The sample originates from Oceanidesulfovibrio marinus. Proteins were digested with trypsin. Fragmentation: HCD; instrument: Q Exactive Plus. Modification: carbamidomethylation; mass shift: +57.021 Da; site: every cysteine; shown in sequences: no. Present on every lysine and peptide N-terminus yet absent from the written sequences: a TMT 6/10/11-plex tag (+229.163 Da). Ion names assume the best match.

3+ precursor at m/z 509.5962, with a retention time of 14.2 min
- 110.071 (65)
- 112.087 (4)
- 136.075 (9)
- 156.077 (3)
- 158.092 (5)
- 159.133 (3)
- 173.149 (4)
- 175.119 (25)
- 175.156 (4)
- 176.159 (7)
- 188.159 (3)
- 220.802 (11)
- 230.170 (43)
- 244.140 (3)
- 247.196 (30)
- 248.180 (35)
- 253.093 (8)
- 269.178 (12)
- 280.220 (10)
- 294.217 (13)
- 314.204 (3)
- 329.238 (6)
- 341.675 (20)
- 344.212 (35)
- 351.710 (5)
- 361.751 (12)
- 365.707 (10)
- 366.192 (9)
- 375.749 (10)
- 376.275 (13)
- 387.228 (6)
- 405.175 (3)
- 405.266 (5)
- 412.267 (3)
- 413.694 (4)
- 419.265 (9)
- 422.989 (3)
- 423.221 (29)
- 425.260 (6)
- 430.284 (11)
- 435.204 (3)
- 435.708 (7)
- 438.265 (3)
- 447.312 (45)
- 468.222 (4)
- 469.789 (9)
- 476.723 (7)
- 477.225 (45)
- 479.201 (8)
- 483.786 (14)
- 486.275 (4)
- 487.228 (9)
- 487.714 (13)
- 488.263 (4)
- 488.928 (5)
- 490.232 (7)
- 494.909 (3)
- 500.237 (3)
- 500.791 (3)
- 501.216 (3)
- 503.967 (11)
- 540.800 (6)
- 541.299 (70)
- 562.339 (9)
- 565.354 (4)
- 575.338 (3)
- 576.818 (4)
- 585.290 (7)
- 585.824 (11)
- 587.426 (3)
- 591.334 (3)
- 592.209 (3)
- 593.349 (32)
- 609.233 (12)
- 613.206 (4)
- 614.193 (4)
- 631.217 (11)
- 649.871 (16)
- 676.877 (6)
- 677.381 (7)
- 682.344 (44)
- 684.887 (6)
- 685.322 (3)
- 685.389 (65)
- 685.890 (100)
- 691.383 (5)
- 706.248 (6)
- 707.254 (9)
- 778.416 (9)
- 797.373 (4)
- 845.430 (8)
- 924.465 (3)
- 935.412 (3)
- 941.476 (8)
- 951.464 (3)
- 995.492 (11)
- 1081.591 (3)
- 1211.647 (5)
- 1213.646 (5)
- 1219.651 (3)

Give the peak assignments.
y1 +R = 175.119, y3 +HL = 425.260, y4 +C = 585.290, y5 +P = 682.344, y5^2 = 341.675, y6 +D = 797.373, b1 +V = 329.238, b2 +T = 430.284, b3 +Y = 593.349, b4^2 +H = 365.707, b5 +D = 845.430, b5^2 = 423.221, y1-17 = 158.092, b3-18 = 575.338, a3 = 565.354, imm H = 110.071, imm R-17 = 112.087, imm Y = 136.075, intact tag = 230.170

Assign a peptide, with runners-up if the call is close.
VTYHDPCHLR, confident
Looks chimeric with: KYSEDAK (3+), giving y1 = 376.275, y2 = 447.312, y3 = 562.339, y4 = 691.383, y5 = 778.416, y6 = 941.476, b5 = 1081.591